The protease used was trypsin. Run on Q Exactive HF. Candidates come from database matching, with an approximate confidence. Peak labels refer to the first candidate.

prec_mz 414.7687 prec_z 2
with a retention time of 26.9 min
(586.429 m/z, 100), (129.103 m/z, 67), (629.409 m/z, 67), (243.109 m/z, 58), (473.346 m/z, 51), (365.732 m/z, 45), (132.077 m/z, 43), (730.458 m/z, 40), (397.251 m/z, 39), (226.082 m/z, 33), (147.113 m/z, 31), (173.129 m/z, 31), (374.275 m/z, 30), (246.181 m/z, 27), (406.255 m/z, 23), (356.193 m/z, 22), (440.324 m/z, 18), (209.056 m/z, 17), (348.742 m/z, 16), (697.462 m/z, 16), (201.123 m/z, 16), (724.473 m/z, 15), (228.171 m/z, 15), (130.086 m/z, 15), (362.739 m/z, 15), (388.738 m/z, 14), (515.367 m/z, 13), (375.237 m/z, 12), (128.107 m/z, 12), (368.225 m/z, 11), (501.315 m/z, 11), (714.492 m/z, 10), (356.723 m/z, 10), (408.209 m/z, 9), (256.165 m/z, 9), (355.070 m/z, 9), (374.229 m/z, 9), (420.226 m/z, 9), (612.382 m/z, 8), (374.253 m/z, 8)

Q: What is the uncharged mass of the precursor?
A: Neutral mass = 2 × (m/z − 1.00728) = 827.523 Da.

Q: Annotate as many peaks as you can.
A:
y1	147.113
y2	246.181
y3	374.275
y4	473.346
y5	586.429
y6	714.492
b2	243.109
b3	356.193
y1-H2O	129.103
y1-NH3	130.086
y2-H2O	228.171
y6-NH3	697.462
b2-NH3	226.082
precursor-NH3++	406.255
internal IVKV	440.324

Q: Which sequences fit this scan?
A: NQIVKVK
Estimated probability: 0.99

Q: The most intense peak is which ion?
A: mz=586.429; ion=y5; description=the last 5 residues (IVKVK), charge 1+

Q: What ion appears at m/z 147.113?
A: The ion observed at m/z 147.113 is y1. It represents the last residue (K), charge 1+.